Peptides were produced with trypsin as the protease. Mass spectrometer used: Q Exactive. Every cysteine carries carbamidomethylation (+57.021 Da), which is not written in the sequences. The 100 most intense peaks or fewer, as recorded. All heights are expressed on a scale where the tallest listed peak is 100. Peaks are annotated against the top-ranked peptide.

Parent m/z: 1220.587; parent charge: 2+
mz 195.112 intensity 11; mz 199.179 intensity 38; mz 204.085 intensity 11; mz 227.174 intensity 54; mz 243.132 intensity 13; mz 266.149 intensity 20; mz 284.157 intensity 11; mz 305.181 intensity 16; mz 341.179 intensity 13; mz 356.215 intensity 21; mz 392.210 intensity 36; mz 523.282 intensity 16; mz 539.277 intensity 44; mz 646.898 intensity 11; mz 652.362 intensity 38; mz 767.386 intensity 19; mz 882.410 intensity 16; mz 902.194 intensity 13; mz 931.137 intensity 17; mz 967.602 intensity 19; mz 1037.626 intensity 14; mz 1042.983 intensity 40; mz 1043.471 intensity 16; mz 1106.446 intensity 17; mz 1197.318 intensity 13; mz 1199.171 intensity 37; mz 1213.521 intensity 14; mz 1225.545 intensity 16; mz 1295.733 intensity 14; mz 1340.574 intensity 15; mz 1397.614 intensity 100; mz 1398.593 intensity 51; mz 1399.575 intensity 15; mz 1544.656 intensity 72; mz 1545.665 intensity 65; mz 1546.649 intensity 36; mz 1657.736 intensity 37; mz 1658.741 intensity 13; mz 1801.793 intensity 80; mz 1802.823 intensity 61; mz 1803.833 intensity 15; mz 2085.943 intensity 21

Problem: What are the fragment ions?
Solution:
* 305.181 = y3 +SAK
* 392.210 = y4 +S
* 539.277 = y5 +F
* 652.362 = y6 +L
* 767.386 = y7 +D
* 882.410 = y8 +D
* 1225.545 = y11 +DEV
* 1340.574 = y12 +D
* 1544.656 = y14 +FG
* 1657.736 = y15 +L
* 1801.793 = y17 +GS
* 1042.983 = y20++ +PSV
* 227.174 = b2 +LL
* 356.215 = b3 +E
* 199.179 = a2
* 243.132 = int LE
* 266.149 = int PSV-H2O
* 284.157 = int PSV
* 341.179 = int PSVG
* 1545.665 = y14 M+1
* 1658.741 = y15 M+1

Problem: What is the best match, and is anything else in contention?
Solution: LLEPSVGSLFGDDEVDDLFSSAK - high